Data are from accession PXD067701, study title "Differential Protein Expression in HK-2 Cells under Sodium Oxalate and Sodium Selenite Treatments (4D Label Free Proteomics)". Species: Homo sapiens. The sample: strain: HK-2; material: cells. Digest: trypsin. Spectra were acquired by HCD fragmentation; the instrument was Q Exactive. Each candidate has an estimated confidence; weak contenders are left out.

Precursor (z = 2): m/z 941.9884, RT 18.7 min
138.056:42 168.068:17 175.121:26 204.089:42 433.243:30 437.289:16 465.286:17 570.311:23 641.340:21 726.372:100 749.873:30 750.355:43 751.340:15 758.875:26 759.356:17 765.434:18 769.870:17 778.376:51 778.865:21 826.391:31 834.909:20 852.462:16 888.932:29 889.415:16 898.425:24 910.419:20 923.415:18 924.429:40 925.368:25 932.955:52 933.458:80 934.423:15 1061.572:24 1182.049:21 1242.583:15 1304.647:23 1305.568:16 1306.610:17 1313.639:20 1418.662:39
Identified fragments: 433.243 [y4], 437.289 [a4], 465.286 [b4], 570.311 [y5], 641.340 [y6], 769.870 [y14-NH3^2+], 778.376 [y14^2+], 826.391 [y15-NH3^2+], 834.909 [y15^2+], 932.955 [p-H2O^2+], 933.458 [p-NH3^2+], 1304.647 [y12], 1313.639 [b12], 1418.662 [y13]
Possible identities:
  LTLHNNEGSYLAHTQGK, probability 90%
Mass error: +15.4 ppm
Bonds covered: 7 of 16
Protein match: Splicing factor 3A subunit 2 (SF3A2, Q15428)
Protein positions: 60-76
Species: Homo sapiens
Peptide ends: one end was not made by the enzyme
Order taken from the database: L1-T2, N6-L11, T14-K17